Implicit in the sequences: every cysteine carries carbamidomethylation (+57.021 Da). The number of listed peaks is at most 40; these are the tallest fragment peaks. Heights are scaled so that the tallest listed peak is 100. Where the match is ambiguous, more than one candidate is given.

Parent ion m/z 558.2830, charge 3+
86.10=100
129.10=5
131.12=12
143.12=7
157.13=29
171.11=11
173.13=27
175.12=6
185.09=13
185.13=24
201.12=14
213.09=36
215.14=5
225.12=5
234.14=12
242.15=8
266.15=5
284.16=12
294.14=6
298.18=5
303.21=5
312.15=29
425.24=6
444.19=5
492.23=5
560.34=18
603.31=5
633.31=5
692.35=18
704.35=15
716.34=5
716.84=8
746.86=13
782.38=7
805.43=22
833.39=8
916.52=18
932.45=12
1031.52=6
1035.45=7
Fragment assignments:
mz,ion
175.12,y_1
1035.45,y_9
716.34,y_13++
242.15,b_2
225.12,b_2-NH3
1031.52,b_10-NH3
298.18,internal-PSI
86.10,L/I immonium
716.84,y_13++ isotope
Top hit: LQPSIVGSEHYDTAR, low
Precursor neutral mass: 1671.827 Da

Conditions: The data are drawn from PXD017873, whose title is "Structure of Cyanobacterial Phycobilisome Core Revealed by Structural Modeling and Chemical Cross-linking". The analysed material came from Synechocystis sp. PCC 6803 substr. GT-S. The study aims to model the structure of the cyanobacterial phycobilisome core and its coupling to the photosystems. Isolated phycobilisome core preparations were cross-linked with an isotope-coded cross-linker, and the cross-links were identified by mass spectrometry. The cross-link restraints were combined with homology modeling. Experimental condition: treatment: BS3 chemical cross-linking. The digesting enzyme was trypsin. The instrument in this experiment was Q Exactive HF.